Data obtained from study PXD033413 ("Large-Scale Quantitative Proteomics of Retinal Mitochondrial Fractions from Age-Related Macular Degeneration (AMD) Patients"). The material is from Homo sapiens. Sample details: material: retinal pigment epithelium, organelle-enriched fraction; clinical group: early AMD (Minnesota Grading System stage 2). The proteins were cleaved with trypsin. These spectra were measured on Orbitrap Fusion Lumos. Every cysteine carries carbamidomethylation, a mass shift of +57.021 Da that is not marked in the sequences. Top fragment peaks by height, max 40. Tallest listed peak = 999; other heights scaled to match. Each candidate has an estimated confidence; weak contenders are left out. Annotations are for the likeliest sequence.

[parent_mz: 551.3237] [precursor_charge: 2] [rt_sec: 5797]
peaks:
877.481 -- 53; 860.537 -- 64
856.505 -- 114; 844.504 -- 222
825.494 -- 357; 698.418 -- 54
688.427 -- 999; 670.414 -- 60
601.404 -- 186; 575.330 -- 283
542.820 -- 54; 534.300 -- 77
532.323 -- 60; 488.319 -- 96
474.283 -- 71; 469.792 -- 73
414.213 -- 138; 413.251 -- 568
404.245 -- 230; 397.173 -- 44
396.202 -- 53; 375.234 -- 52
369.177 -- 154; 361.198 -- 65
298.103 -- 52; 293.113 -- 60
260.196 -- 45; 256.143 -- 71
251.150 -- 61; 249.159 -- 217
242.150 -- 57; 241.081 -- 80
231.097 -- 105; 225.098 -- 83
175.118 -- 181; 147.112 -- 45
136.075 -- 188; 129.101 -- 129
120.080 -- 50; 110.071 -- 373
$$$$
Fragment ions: 175.118 is y1 +R, 375.234 is y3 +SL, 488.319 is y4 +L, 601.404 is y5 +L, 825.494 is y7 +HS, 413.251 is y7 2+, 469.792 is y8 2+ +L, 414.213 is b3 +YLH, 404.245 is y7-H2O 2+, 396.202 is b3-H2O, 249.159 is a2, 225.098 is HS internal, 251.150 is LH internal, 110.071 is Imm-H, 136.075 is Imm-Y
What it could be:
1) YLHSLLSLR [0.99]
Monoisotopic mass: 1100.6342 Da
Precursor mass error: -1.3 ppm
Matched intensity: 48%
Backbone bonds with an ion: 7 of 8
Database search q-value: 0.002
Neutral mass: 1100.633 Da
Peptide ends: one end was not made by the enzyme
Order not shown by the fragments: S7-L8